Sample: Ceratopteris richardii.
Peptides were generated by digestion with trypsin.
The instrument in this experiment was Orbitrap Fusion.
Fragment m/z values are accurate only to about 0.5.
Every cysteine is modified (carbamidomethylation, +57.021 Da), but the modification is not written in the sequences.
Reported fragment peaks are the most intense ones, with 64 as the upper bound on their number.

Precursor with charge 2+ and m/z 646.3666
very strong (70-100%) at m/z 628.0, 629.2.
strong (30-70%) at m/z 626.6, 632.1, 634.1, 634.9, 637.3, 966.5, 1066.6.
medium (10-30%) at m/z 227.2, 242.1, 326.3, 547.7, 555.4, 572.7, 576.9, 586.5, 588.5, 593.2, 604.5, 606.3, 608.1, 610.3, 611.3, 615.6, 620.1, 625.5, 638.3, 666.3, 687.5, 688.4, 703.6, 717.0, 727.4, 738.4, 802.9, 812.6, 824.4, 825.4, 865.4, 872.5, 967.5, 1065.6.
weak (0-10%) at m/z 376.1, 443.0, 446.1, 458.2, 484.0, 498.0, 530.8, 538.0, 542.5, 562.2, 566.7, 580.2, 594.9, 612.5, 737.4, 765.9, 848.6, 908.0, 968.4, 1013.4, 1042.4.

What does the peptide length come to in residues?
11 residues.

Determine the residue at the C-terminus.
K = lysine.

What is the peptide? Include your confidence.
LIVTQAQYVEK (almost certain)

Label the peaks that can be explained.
{"y5": 666.3, "y6": 737.4, "y7": 865.4, "y8": 966.5, "y8++": 484.0, "y9": 1065.6, "b2": 227.2, "b3": 326.3, "b5": 555.4, "y7-NH3": 848.6, "prec-H2O++": 637.3, "y8 isotope": 967.5}